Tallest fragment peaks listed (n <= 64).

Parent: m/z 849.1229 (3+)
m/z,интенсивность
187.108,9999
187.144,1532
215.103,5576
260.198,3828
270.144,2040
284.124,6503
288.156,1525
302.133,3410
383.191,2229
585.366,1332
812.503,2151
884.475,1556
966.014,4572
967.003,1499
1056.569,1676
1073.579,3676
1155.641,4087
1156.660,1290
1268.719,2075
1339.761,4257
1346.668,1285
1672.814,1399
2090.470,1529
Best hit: DVSVTIYNSNLALVEDARPLDLK
Confidence: 99%
Mods: none; Molecular formula: C112H185N29O38; Backbone bonds with an ion: 11 of 22; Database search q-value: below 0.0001; Protein's organism: Caulobacter vibrioides; Observed mass: 2544.347 Da
Peak annotations: 187.11 [a2] | 215.10 [b2] | 260.20 [y2] | 270.14 [internal SVT-H2O] | 284.12 [b3-H2O] | 288.16 [internal SVT] | 302.13 [b3] | 383.19 [b4-H2O] | 585.37 [y5] | 812.50 [y7] | 884.48 [y16++] | 966.01 [y17++] | 1056.57 [y9] | 1155.64 [y10] | 1268.72 [y11] | 1339.76 [y12]

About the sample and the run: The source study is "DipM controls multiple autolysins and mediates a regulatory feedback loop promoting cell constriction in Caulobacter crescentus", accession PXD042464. Sample: Caulobacter vibrioides. Conditions of this sample: strain: NA1000 derivative; material: cells; extract: anti-FLAG co-immunoprecipitation after formaldehyde crosslinking. Proteins were cut into peptides with trypsin. Spectra from Q Exactive Plus, fragmentation method HCD.